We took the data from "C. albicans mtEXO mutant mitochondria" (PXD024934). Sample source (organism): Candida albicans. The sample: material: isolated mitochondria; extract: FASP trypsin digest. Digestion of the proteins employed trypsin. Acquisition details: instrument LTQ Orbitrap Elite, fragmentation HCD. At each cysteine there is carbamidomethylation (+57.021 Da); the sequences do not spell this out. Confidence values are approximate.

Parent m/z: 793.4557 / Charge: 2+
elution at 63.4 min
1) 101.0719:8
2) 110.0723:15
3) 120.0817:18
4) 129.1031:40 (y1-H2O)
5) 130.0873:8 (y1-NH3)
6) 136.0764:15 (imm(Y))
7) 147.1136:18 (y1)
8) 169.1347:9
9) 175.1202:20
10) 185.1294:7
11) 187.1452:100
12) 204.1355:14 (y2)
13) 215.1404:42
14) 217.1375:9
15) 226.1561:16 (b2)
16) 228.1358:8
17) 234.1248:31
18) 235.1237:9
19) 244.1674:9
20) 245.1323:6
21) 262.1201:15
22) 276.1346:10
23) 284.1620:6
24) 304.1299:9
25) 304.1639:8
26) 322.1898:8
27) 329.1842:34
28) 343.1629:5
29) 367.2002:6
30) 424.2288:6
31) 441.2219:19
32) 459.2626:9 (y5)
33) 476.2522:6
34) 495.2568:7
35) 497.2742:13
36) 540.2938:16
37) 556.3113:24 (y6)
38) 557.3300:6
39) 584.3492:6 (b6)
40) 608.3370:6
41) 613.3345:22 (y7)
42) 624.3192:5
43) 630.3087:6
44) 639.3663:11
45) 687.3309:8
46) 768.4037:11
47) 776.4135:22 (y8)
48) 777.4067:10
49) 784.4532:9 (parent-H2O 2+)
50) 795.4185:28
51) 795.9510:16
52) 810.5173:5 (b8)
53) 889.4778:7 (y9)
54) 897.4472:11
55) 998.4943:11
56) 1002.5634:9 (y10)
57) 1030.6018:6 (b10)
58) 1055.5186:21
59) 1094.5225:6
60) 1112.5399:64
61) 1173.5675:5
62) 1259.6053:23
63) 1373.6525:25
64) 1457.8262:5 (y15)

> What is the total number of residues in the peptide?
Length: 16 residues.

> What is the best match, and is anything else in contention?
KPTSGILLYGPPGTGK
Confidence: confident, 99%
Likely also present: TINFGGTEEVVHER, charge 2, m/z 794.39; its peaks: y1 175.1202, b2 215.1404, y2 304.1639, b3 329.1842, y3 441.2219, b4 476.2522, y4 540.2938, y6 768.4037, y7 897.4472, y8 998.4943, y9 1055.5186, y10 1112.5399, y11 1259.6053, y12 1373.6525